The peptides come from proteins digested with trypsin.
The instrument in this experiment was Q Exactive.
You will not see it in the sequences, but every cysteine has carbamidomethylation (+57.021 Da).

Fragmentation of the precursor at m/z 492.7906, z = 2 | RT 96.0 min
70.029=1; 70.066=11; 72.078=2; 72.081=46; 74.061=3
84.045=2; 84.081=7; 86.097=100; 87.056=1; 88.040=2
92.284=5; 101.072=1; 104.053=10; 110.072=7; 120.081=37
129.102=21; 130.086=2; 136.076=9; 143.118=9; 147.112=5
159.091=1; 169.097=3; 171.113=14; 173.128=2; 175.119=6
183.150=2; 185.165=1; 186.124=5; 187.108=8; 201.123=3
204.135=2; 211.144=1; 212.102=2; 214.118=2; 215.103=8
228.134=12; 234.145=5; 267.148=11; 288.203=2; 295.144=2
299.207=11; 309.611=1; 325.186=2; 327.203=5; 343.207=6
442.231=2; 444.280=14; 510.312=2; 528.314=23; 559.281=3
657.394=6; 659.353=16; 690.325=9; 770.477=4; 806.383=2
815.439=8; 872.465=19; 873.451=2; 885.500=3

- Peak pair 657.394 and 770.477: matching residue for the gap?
  It works out to 113.083, which fits leucine or isoleucine (L/I) (residue mass 113.084).

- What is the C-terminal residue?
  The residue is lysine (K).

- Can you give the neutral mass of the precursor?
  Neutral mass = 2 × (m/z − 1.00728) = 983.567 Da.

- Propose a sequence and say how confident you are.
  1) VDLNVPLSK | confident, 99%

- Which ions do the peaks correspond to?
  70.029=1 ?; 70.066=11 Imm-P; 72.078=2 ?; 72.081=46 Imm-V; 74.061=3 ?
84.045=2 ?; 84.081=7 Imm-K-NH3; 86.097=100 Imm-L/I; 87.056=1 Imm-N; 88.040=2 Imm-D
92.284=5 ?; 101.072=1 ?; 104.053=10 ?; 110.072=7 ?; 120.081=37 ?
129.102=21 y(1)-H2O; 130.086=2 y(1)-NH3; 136.076=9 ?; 143.118=9 ?; 147.112=5 y(1)
159.091=1 ?; 169.097=3 ?; 171.113=14 ?; 173.128=2 internal-LS-CO; 175.119=6 ?
183.150=2 internal-PL-CO; 185.165=1 ?; 186.124=5 internal-NV-CO; 187.108=8 a(2); 201.123=3 internal-LS
204.135=2 ?; 211.144=1 internal-PL; 212.102=2 ?; 214.118=2 internal-NV; 215.103=8 b(2)
228.134=12 ?; 234.145=5 y(2); 267.148=11 ?; 288.203=2 ?; 295.144=2 ?
299.207=11 ?; 309.611=1 ?; 325.186=2 ?; 327.203=5 ?; 343.207=6 ?
442.231=2 b(4); 444.280=14 y(4); 510.312=2 ?; 528.314=23 ?; 559.281=3 ?
657.394=6 y(6); 659.353=16 ?; 690.325=9 ?; 770.477=4 y(7); 806.383=2 ?
815.439=8 ?; 872.465=19 ?; 873.451=2 ?; 885.500=3 y(8)
Looks chimeric with: LGGVMPNLGK/2 at m/z 493.28, with b(2) (171.113) | y(2) (204.135) | b(3) (228.134) | b(4) (327.203) | y(5) (528.314) | y(6) (659.353) | y(8) (815.439) | y(9) (872.465)